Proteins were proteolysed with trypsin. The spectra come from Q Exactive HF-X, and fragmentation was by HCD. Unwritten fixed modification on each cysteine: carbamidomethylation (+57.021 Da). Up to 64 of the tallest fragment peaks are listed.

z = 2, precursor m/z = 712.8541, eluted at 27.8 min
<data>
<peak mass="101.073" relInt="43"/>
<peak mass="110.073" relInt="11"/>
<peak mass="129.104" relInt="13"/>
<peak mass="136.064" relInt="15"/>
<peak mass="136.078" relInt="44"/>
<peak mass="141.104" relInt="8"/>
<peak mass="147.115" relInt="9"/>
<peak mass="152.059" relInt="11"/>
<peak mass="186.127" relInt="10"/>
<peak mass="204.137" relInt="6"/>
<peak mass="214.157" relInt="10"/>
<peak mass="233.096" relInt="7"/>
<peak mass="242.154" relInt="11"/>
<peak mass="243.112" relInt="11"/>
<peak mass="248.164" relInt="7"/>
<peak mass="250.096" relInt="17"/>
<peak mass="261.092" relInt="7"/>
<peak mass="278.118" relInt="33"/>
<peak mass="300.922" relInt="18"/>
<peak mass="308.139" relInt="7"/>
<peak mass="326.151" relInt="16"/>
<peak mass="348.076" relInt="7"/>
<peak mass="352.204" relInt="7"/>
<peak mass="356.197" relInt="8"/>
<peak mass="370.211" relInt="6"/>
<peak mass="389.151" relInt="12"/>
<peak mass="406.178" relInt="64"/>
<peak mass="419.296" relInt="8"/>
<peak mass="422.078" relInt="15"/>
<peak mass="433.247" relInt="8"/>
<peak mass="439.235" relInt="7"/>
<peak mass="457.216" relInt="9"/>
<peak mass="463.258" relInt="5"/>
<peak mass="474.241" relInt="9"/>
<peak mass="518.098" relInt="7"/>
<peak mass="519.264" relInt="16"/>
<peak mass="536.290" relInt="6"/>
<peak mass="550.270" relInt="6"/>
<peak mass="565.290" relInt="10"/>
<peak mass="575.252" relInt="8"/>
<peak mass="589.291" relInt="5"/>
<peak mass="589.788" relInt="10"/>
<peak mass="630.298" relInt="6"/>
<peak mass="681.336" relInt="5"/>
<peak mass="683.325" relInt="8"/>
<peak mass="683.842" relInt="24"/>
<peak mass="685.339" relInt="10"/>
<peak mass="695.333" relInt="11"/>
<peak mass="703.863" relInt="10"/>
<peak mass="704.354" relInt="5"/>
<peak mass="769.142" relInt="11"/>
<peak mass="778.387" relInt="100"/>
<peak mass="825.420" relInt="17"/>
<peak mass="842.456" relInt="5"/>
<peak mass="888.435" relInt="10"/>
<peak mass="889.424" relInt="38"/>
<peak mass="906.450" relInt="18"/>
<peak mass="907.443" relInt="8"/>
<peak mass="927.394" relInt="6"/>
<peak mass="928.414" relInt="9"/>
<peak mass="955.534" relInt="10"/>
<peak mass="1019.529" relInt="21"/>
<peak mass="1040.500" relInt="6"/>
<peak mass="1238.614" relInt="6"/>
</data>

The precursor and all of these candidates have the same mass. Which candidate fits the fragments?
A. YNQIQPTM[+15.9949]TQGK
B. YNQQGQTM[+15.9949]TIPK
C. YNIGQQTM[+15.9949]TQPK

Best fit: A
Looking at matched b and y ions, we get 10 for A, 4 for B and 2 for C.

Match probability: 99%
Fragment ions:
| m/z | ion |
|---|---|
| 101.073 | Q immonium |
| 129.104 | y1-H2O |
| 136.078 | Y immonium |
| 147.115 | y1 |
| 186.127 | y2-H2O |
| 204.137 | y2 |
| 214.157 | int(QI-CO) |
| 242.154 | int(QI) |
| 243.112 | int(NQ) |
| 261.092 | b2-NH3 |
| 278.118 | b2 |
| 356.197 | int(NQI) |
| 370.211 | int(QIQ) |
| 389.151 | b3-NH3 |
| 406.178 | b3 |
| 433.247 | y4 |
| 519.264 | b4 |
| 565.290 | y10-H2O^2 |
| 630.298 | b5-NH3 |
| 681.336 | y6 |
| 778.387 | y7 |
| 888.435 | y8-H2O |
| 889.424 | y8-NH3 |
| 906.450 | y8 |
| 955.534 | y9-CH4SO |
| 1019.529 | y9 |